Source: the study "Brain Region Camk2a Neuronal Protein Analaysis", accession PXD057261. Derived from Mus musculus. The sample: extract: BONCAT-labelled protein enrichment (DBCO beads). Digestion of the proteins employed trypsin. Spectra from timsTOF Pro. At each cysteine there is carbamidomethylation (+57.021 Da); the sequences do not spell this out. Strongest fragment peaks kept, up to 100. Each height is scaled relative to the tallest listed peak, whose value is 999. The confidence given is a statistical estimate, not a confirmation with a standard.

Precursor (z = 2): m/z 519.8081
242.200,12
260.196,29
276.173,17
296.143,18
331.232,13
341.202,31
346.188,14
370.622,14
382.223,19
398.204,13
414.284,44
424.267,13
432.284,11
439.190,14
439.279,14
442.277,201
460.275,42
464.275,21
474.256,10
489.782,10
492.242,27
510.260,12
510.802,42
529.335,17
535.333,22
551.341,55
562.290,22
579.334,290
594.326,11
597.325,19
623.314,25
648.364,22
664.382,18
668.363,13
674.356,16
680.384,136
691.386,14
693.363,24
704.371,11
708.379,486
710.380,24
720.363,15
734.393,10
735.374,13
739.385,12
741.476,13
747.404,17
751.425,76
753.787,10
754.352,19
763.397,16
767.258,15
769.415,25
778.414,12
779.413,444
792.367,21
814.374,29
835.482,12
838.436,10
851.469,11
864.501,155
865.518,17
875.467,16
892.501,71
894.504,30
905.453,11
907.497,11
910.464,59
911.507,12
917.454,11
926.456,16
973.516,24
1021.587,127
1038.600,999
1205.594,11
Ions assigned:
260.196: y2 +LK
331.232: y3 +A
460.275: y4 +E
597.325: y5 +H
668.363: y6 +A
769.415: y7 +T
442.277: b4
579.334: b5 +H
708.379: b6 +E
779.413: b7 +A
892.501: b8 +L
864.501: y8-H2O
424.267: b4-H2O
875.467: b8-NH3
242.200: a2
414.284: a4
551.341: a5
680.384: a6
510.802: p-H2O++
1038.600: p
439.190: int TAHE
Candidate sequences:
1. RITAHEALK, probability 99%
Modifications: none | Chemical formula: C45H79N15O13 | Precursor mass error: +3.3 ppm | Backbone bonds with an ion: 7 of 8 | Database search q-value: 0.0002 | Source protein: Calcium/calmodulin-dependent protein kinase type II subunit beta (Camk2b, P28652) | Taxon: Mus musculus | Observed mass: 1037.602 Da | Order taken from the database: R1-I2